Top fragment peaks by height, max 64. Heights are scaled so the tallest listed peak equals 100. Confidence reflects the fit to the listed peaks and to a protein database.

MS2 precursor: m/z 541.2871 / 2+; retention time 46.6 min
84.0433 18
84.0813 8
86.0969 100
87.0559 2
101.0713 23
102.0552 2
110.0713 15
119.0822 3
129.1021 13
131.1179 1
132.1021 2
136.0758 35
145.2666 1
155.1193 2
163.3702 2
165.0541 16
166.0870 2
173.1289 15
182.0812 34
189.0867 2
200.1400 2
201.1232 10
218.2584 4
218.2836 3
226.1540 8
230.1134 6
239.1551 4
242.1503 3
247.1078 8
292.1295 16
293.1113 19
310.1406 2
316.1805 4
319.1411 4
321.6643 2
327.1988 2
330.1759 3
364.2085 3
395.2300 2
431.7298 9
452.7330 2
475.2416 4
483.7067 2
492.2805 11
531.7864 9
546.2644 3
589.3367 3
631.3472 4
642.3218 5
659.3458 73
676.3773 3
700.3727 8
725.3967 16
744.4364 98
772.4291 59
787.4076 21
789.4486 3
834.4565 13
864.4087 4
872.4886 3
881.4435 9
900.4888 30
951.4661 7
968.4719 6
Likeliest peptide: LSSRTNLQY
Reliability: high
Monoisotopic mass: 1080.5564 Da
Precursor mass error: +3.0 ppm
Intensity explained: 71%
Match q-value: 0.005
Protein match: Neuron navigator 2 (NAV2, Q8IVL1)
Location: 1205-1213
Species: Homo sapiens
Stretches of unproven order: S3-N6
Fragment assignments:
84.0433 18 imm. Q-NH3
84.0813 8 ?
86.0969 100 imm. L/I
87.0559 2 imm. N
101.0713 23 imm. Q
102.0552 2 ?
110.0713 15 ?
119.0822 3 ?
129.1021 13 ?
131.1179 1 ?
132.1021 2 ?
136.0758 35 imm. Y
145.2666 1 ?
155.1193 2 ?
163.3702 2 ?
165.0541 16 ?
166.0870 2 ?
173.1289 15 a2+
182.0812 34 y1+
189.0867 2 ?
200.1400 2 ?
201.1232 10 b2+
218.2584 4 ?
218.2836 3 ?
226.1540 8 ?
230.1134 6 ?
239.1551 4 ?
242.1503 3 int. LQ
247.1078 8 ?
292.1295 16 y2-H2O+
293.1113 19 y2-NH3+
310.1406 2 y2+
316.1805 4 ?
319.1411 4 ?
321.6643 2 b6-NH3++
327.1988 2 ?
330.1759 3 b6++
364.2085 3 ?
395.2300 2 ?
431.7298 9 ?
452.7330 2 ?
475.2416 4 ?
483.7067 2 ?
492.2805 11 ?
531.7864 9 ?
546.2644 3 ?
589.3367 3 ?
631.3472 4 a6+
642.3218 5 b6-NH3+
659.3458 73 b6+
676.3773 3 ?
700.3727 8 ?
725.3967 16 ?
744.4364 98 a7+
772.4291 59 b7+
787.4076 21 ?
789.4486 3 ?
834.4565 13 ?
864.4087 4 y7-NH3+
872.4886 3 a8+
881.4435 9 y7+
900.4888 30 b8+
951.4661 7 ?
968.4719 6 y8+

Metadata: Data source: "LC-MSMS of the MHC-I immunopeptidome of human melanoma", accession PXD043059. Sample: Homo sapiens. Sample conditions: extract: MHC class I immunoprecipitated peptides. There was no protease digestion in this experiment. The spectra were recorded on orbitrap.